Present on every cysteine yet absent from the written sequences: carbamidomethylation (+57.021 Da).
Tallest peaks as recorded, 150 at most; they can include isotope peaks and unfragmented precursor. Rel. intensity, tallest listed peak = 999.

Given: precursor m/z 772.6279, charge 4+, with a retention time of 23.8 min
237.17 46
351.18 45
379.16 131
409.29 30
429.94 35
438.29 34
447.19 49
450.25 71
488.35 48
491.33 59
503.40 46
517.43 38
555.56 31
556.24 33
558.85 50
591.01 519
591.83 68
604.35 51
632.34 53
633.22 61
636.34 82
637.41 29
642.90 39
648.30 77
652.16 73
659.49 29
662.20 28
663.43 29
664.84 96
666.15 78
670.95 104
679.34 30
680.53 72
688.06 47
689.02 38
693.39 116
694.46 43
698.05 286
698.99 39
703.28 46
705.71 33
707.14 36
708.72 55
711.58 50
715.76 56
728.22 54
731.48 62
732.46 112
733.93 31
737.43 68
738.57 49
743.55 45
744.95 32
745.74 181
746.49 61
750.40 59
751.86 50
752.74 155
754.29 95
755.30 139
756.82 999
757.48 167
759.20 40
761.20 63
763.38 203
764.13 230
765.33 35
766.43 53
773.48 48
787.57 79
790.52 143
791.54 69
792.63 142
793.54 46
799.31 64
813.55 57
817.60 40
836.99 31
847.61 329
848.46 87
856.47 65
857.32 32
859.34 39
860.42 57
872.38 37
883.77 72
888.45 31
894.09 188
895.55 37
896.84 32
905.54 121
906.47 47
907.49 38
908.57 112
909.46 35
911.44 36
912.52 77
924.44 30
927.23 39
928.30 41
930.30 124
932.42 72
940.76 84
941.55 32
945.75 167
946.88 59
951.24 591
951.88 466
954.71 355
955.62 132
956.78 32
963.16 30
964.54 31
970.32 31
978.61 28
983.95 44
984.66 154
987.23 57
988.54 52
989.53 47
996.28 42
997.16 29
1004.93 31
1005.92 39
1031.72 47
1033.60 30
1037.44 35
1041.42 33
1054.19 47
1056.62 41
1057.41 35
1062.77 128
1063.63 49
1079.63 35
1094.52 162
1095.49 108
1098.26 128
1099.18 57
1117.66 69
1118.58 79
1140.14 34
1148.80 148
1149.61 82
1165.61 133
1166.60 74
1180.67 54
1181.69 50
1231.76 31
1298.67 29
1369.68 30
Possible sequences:
- HVGDLGNVTADENGKADVDM[Oxidation]KDSVISLSGK: 99%
Modifications: oxidation on M20
Molecular formula: C127H211N37O50S
Bond coverage: 17 of 29
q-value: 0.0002
Measured neutral mass: 3086.482 Da
Peak assignments: 491.33 [y_5+], 604.35 [y_6+ +I], 790.52 [y_8+ +SV], 905.54 [y_9+ +D], 1033.60 [y_10+ +K], 1180.67 [y_11+ +M[Oxidation]], 591.01 [y_11++], 698.05 [y_13++ +VD], 755.30 [y_14++ +D], 940.76 [y_18++], 1062.77 [y_20++ +DE], 1098.26 [y_21++ +A], 732.46 [y_21+++], 1148.80 [y_22++ +T], 894.09 [y_26+++], 951.24 [y_28+++ +GD], 237.17 [b_2+ +HV], 409.29 [b_4+ +GD], 693.39 [b_7+ +LGN], 792.63 [b_8+ +V], 964.54 [b_10+ +TA], 1079.63 [b_11+ +D], 754.29 [b_15++], 847.61 [b_17++ +AD], 954.71 [b_19++ +VD], 694.46 [b_7+ isotope], 791.54 [y_8+ isotope], 793.54 [b_8+ isotope], 906.47 [y_9+ isotope], 1181.69 [y_11+ isotope]

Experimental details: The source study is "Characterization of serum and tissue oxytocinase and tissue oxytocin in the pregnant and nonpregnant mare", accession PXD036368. Material from Equus caballus was analysed. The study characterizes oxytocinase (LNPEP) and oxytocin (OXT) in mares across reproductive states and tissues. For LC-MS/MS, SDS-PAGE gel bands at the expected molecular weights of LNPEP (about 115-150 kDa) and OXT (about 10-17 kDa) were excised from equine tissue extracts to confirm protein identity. The peptides come from proteins digested with trypsin. Measured on Orbitrap Fusion. Fragments were measured at unit resolution, so match them within 0.5 m/z.